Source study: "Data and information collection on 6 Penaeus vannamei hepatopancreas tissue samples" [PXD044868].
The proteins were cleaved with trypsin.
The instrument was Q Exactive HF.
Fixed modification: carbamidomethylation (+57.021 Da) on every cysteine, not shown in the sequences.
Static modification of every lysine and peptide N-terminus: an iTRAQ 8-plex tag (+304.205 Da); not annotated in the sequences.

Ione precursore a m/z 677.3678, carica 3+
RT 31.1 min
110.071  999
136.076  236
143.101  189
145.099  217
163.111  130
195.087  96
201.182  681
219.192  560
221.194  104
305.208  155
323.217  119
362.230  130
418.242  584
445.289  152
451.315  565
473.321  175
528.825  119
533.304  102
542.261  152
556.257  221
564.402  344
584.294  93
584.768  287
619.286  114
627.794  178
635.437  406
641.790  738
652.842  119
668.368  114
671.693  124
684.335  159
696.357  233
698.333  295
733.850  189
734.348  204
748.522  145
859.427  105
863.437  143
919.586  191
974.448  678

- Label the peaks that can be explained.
  110.071: Imm-H
136.076: Imm-Y
195.087: internal HG
362.230: b1
451.315: y1
528.825: y7(2+)
556.257: b8(2+)
564.402: y2
584.768: b9(2+)
635.437: y3
641.790: b10(2+)
668.368: a5
671.693: prec-17(3+)
696.357: b5
698.333: b11(2+)
733.850: b12(2+)
734.348: b12(2+)+i
748.522: y4
859.427: b6
919.586: y6
974.448: b7

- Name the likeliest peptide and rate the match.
  GGGGYYDHGNLALK
Confidence: confident
Close rivals: none

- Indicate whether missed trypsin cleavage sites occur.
  It has none.

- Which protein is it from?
  Putative signal recognition particle receptor subunit alpha-like (C7M84_006126, A0A423TFT1), residues 45 to 58.